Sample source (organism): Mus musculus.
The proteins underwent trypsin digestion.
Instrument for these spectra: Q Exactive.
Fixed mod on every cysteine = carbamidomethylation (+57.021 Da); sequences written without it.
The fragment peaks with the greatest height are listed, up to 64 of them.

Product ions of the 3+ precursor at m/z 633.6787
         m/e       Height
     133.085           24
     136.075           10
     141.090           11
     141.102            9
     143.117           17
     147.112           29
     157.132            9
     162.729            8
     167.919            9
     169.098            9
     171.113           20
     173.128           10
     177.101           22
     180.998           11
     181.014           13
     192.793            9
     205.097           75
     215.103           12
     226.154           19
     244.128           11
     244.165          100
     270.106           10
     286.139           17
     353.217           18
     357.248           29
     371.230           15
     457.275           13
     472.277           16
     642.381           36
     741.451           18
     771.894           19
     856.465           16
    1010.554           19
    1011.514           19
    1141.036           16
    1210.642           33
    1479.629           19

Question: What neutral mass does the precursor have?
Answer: 1898.014 Da, calculated as (m/z − 1.00728) × 3.

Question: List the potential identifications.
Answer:
- FGVSGIKAEGPDVAVDLPK (high, 99%)

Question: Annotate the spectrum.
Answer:
147.112	y1+
244.165	y2+
357.248	y3+
472.277	y4+
642.381	y6+
741.451	y7+
371.230	y7++
856.465	y8+
1010.554	y10+
1210.642	y12+
205.097	b2+
771.894	b16++
226.154	y2-H2O+
177.101	a2+
143.117	internal GI-CO
171.113	internal GI
215.103	internal DV
244.128	internal GVS
270.106	internal GPD
286.139	internal DVA

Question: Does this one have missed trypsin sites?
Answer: Number missed: 1, directly after K7.

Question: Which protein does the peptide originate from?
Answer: AHNAK nucleoprotein (Ahnak, E9Q616), residues 3210 to 3228.

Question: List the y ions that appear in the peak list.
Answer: y1, y2, y3, y4, y6, y7, y8, y10 and y12.